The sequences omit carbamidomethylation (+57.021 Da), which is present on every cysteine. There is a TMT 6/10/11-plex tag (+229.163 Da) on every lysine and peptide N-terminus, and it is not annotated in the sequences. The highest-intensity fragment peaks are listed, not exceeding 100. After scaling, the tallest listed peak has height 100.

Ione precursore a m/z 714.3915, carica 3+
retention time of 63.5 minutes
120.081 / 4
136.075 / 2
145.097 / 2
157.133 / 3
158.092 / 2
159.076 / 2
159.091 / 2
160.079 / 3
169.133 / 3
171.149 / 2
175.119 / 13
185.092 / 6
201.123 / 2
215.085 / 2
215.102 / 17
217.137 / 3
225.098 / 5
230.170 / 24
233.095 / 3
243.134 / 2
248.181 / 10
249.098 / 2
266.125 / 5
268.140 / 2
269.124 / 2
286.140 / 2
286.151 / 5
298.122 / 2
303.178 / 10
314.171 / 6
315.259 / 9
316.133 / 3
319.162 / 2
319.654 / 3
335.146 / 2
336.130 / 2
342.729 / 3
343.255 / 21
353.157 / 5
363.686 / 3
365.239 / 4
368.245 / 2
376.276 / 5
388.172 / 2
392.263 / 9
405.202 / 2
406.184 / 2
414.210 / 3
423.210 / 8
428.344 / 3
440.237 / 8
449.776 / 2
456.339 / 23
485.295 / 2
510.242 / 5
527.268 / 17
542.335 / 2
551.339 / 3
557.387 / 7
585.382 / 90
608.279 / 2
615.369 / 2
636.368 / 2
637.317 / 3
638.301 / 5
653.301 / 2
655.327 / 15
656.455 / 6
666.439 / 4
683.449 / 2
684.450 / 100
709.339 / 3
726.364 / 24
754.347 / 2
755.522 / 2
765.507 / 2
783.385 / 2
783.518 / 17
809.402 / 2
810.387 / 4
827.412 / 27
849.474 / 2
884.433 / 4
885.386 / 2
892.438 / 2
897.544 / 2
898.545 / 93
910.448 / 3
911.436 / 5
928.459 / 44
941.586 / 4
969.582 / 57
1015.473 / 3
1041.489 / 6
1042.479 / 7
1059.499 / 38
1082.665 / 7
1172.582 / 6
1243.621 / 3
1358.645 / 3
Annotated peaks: 158.092: y1-NH3 | 175.119: y1 | 215.085: internal MT-H2O | 215.102: internal VD | 225.098: internal SH | 230.170: whole tag | 233.095: internal MT | 243.134: internal IE | 266.125: internal HQ | 286.140: internal VDA | 286.151: y2-NH3 | 303.178: y2 | 314.171: internal VVD | 315.259: a1 | 319.162: y5-H2O(2+) | 319.654: y5-NH3(2+) | 335.146: internal QSH-H2O | 343.255: b1 | 353.157: internal QSH | 363.686: y6(2+) | 405.202: y7-H2O(2+) | 414.210: y7(2+) | 423.210: y3-NH3 | 428.344: a2 | 440.237: y3 | 456.339: b2 | 510.242: y4-NH3 | 527.268: y4 | 557.387: a3 | 585.382: b3 | 637.317: y5-H2O | 638.301: y5-NH3 | 655.327: y5 | 656.455: a4 | 666.439: b4-H2O | 684.450: b4 | 709.339: y6-NH3 | 726.364: y6 | 755.522: a5 | 765.507: b5-H2O | 783.518: b5 | 809.402: y7-H2O | 810.387: y7-NH3 | 827.412: y7 | 898.545: b6 | 910.448: y8-H2O | 911.436: y8-NH3 | 928.459: y8 | 941.586: a7 | 969.582: b7 | 1041.489: y9-H2O | 1042.479: y9-NH3 | 1059.499: y9 | 1082.665: b8 | 1172.582: y10 | 1243.621: y11 | 1358.645: y12
Best hit: IIEVVDAIMTTAQSHQR, almost certain
Modified residues: only the fixed ones
Calculated mass: 2140.1513 Da
Explained intensity: 87%
Bond coverage: 16 of 16
Protein match: ATP-dependent 6-phosphofructokinase, platelet type (Pfkp, P47860)
Taxon: Rattus norvegicus
Precursor neutral mass: 2140.153 Da
Order not shown by the fragments: none

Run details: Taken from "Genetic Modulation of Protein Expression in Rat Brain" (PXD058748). Organism: Rattus norvegicus. The protein sample was treated with trypsin for digestion. Mass spectrometer Orbitrap Fusion, fragmentation HCD.